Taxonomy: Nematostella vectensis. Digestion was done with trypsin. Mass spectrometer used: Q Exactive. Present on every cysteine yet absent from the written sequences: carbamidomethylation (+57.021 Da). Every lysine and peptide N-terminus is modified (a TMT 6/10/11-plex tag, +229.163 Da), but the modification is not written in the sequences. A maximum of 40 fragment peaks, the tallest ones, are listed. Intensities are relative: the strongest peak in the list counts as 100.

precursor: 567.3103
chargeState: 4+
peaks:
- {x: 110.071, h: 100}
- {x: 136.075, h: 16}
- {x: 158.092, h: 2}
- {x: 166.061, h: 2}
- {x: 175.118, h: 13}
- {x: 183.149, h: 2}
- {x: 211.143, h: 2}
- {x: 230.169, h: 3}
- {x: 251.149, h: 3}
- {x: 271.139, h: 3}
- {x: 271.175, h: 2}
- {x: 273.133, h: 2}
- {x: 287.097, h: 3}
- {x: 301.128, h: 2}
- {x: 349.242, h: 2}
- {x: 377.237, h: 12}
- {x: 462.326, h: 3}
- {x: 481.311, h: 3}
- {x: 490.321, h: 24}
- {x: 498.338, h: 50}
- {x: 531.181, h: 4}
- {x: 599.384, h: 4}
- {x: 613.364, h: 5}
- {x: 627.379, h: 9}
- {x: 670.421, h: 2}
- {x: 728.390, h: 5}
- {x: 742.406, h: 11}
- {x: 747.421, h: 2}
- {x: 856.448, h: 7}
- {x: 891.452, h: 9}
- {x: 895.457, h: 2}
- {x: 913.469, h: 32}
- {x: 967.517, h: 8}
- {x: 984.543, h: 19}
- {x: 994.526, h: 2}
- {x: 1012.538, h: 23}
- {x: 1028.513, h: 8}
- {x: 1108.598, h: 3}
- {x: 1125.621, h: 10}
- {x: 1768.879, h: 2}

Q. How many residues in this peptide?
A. 17 residues in total.

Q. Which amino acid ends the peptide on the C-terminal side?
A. R (arginine).

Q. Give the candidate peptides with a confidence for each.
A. FLHDNGVLLHYDDPLLR
Certainty: very high, 99%
Other candidates: none close

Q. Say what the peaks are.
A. 110.071 is imm H; 498.338 is y4; 913.469 is b6; 490.321 is b2; 1012.538 is b7; 984.543 is a7; 136.075 is imm Y; 175.118 is y1; 377.237 is b1; 742.406 is b4; 1125.621 is b8; 627.379 is b3; 891.452 is y7; 1028.513 is y8; 856.448 is b5; 728.390 is y6; 613.364 is y5; 599.384 is a3; 531.181 is HYDD internal; 287.097 is DNG internal; 462.326 is a2; 230.169 is cleaved tag; 271.139 is NGV internal; 481.311 is y4-NH3; 1108.598 is b8-NH3; 251.149 is LH internal; 211.143 is PL internal; 271.175 is y2-NH3; 895.457 is b6-H2O; 349.242 is a1; 301.128 is HY internal; 1768.879 is b13; 273.133 is HY-CO internal; 994.526 is b7-H2O; 183.149 is PL-CO internal; 158.092 is y1-NH3

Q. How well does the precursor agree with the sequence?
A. Calculated m/z 567.3100 implies an error of +0.5 ppm.

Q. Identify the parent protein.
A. COR domain-containing protein (NEMVEDRAFT_v1g224061, A7T966), residues 26 to 42.

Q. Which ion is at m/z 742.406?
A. Peak m/z 742.406 -> b4: the first 4 residues (FLHD), charge 1+.